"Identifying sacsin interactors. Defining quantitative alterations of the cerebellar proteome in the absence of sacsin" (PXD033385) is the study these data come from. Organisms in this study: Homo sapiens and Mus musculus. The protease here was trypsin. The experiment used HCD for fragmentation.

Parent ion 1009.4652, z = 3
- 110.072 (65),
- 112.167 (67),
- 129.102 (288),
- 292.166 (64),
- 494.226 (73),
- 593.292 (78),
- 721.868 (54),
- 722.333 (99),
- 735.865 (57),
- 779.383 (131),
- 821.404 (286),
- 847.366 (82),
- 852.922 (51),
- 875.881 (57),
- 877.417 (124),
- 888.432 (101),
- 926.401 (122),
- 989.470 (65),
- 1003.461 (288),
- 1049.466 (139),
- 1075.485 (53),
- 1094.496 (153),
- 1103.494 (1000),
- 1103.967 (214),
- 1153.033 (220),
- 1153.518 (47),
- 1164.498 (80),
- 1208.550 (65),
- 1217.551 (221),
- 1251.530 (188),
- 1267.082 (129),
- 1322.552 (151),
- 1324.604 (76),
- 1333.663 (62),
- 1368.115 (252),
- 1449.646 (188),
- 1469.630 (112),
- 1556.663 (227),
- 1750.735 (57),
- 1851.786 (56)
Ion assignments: 877.417: y8 | 1049.466: y10 +GD | 1164.498: y11 +D | 1251.530: y12 +S | 1322.552: y13 +A | 1469.630: y14 +F | 1556.663: y15 +S | 847.366: y16++ +H | 1750.735: y17 +G | 875.881: y17++ | 1851.786: y18 +T | 926.401: y18++ | 1103.494: y22++ | 1153.033: y23++ +V | 1217.551: y24++ +E | 1267.082: y25++ +V | 1324.604: y26++ +D | 1368.115: y27++ +S | 1449.646: y28++ +Y | 292.166: b2 +KY | 494.226: b4 +SD | 593.292: b5 +V | 722.333: b6 +E | 821.404: b7 +V | 1333.663: b13 | 735.865: b14++ +H | 779.383: b15++ +S | 852.922: b16++ +F | 888.432: b17++ +A | 989.470: b19++ +SD | 1075.485: b21++ +GD | 1094.496: y22-H2O++ | 1208.550: y24-H2O++ | 1003.461: prec-H2O+++ | 110.072: H immonium
Best match: KYSDVEVPASVTGHSFASDGDSGTC(+57.02)SPLR
Certainty: firm
Modifications: carbamidomethylation on C25; Molecular formula: C127H196N36O48S; Calculated mass: 3025.3723 Da; Explained intensity: 89%; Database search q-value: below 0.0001; From protein: Alpha-adducin (Add1, Q9QYC0); Organism: Mus musculus; Precursor neutral mass: 3025.374 Da; Residues whose order the peaks leave open: P8-V11, G20-D21, S22-R29